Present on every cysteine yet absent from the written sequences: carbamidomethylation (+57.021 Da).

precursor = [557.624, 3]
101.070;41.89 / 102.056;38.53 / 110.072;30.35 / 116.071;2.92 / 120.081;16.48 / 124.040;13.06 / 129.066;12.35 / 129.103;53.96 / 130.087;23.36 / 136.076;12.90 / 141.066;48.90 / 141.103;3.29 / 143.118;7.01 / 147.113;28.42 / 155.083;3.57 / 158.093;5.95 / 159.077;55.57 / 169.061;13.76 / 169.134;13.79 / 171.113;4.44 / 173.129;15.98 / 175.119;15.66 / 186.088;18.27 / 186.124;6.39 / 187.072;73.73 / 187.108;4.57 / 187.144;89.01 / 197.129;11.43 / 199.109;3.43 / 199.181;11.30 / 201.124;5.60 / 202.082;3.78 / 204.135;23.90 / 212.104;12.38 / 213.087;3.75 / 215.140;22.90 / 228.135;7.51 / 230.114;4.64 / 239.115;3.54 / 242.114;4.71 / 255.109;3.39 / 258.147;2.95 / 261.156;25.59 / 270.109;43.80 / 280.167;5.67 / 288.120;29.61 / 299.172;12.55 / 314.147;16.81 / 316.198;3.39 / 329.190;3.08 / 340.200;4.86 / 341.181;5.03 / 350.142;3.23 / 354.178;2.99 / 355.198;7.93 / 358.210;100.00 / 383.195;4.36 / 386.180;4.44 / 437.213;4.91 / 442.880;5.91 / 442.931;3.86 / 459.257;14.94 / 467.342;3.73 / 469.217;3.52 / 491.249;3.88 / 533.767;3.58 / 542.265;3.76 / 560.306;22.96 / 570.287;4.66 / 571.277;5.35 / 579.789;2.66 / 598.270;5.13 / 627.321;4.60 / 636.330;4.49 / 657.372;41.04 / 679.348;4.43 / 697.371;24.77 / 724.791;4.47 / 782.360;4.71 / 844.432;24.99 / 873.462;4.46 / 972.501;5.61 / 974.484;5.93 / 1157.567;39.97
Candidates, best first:
1) GETLLGQQFHTTPGGK: high
Molecular formula: C73H115N21O24
Share of listed intensity explained: 76%
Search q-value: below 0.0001
Source protein: Ribokinase (rbsK, A0A0B7GQJ8)
Protein positions: 26-41
Measured neutral mass: 1669.850 Da
Order not fixed by the main ion series: G1-E2, G6-Q7
Fragment annotation:
y1 +K 147.113
y2 +G 204.135
y3 +G 261.156
y4 +P 358.210
y5 +T 459.257
y6 +T 560.306
y7 +H 697.371
y8 +F 844.432
y9 +Q 972.501
y11 +GQ 1157.567
b2 +GE 187.072
b3 +T 288.120
b9 974.484
y1-H2O 129.103
y1-NH3 130.087
y2-H2O 186.124
y2-NH3 187.108
y4-H2O 340.200
y4-NH3 341.181
y7-H2O 679.348
y10-NH3++ 542.265
y11-H2O++ 570.287
y12-NH3++ 627.321
b2-H2O 169.061
b3-H2O 270.109
b4-H2O 383.195
a2 159.077
LG-CO internal 143.118
PG internal 155.083
GQ-CO internal 158.093
LG internal 171.113
GQ internal 186.088
TL-CO internal 187.144
TL-H2O internal 197.129
TP internal 199.109
PGG internal 212.104
TL internal 215.140
HT internal 239.115
LGQ internal 299.172
GQQ internal 314.147
HTTP internal 437.213
imm Q 101.070
imm E 102.056
imm H 110.072
imm F 120.081

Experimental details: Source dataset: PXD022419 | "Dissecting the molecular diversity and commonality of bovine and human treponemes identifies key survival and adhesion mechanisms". Conditions of this sample: material: cell pellet. The proteins were cleaved with trypsin. Measurements were performed with Q Exactive as the instrument.